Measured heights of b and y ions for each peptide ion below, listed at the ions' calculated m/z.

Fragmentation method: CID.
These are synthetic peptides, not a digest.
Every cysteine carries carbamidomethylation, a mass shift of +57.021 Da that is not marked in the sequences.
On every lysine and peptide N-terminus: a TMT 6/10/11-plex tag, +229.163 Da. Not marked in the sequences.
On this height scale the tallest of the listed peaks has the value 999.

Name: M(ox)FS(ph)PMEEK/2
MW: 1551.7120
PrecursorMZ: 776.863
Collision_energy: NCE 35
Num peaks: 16
376.276 210 y1
377.206 80 b1
383.204 10 y4²⁺
505.318 140 y2
515.230 70 y6²⁺
524.274 40 b2
588.764 90 y7²⁺
634.361 60 y3
691.272 70 b3
765.401 20 y4
862.454 999 y5
919.366 30 b5
1029.453 30 y6
1048.408 50 b6
1176.521 50 y7
1177.451 60 b7

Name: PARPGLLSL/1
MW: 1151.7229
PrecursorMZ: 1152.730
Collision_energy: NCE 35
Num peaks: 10
398.260 40 b2
554.361 270 b3
599.376 60 y6
651.414 10 b4
708.435 50 b5
755.477 50 y7
821.519 80 b6
826.515 20 y8
934.604 120 b7
1021.636 999 b8

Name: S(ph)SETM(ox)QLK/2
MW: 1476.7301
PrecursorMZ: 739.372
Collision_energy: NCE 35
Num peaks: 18
376.276 999 y1
382.731 20 y4²⁺
397.169 420 b1
433.254 20 y5²⁺
484.201 60 b2
489.360 450 y2
497.776 40 y6²⁺
541.292 10 y7²⁺
613.243 480 b3
617.418 450 y3
714.291 40 b4
764.454 220 y4
861.326 70 b5
865.501 509 y5
989.385 160 b6
994.544 150 y6
1081.576 609 y7
1102.469 390 b7

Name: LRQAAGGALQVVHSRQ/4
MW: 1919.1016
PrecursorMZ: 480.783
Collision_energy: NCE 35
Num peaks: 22
250.181 20 b2²⁺
264.138 90 y4²⁺
303.178 10 y2
314.211 80 b3²⁺
363.206 30 y6²⁺
390.210 130 y3
408.227 10 y12³⁺
427.236 10 y7²⁺
442.269 120 b7²⁺
510.974 100 b13³⁺
527.268 390 y4
534.330 260 b9²⁺
539.984 20 b14³⁺
576.318 30 y11²⁺
592.018 70 b15³⁺
598.359 999 b10²⁺
626.337 180 y5
627.414 70 b3
647.893 599 b11²⁺
697.427 170 b12²⁺
698.451 50 b4
725.405 90 y6

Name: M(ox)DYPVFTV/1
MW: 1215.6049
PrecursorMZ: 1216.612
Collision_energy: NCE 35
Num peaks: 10
377.206 50 b1
492.233 529 b2
562.324 90 y5
655.296 989 b3
725.387 180 y6
752.349 90 b4
840.414 10 y7
851.417 729 b5
998.485 999 b6
1099.533 649 b7

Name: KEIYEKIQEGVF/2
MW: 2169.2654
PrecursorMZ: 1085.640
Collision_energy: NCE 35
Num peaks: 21
587.428 90 b1
716.471 110 b2
727.908 30 y10²⁺
739.963 340 b6²⁺
792.430 10 y11²⁺
796.505 300 b7²⁺
829.555 80 b3
860.534 490 b8²⁺
925.056 989 b9²⁺
953.566 979 b10²⁺
992.618 80 b4
1003.100 999 b11²⁺
1049.619 140 y7
1121.661 130 b5
1178.662 50 y8
1341.725 60 y9
1454.809 40 y10
1478.919 20 b6
1583.852 40 y11
1592.003 30 b7
1849.104 10 b9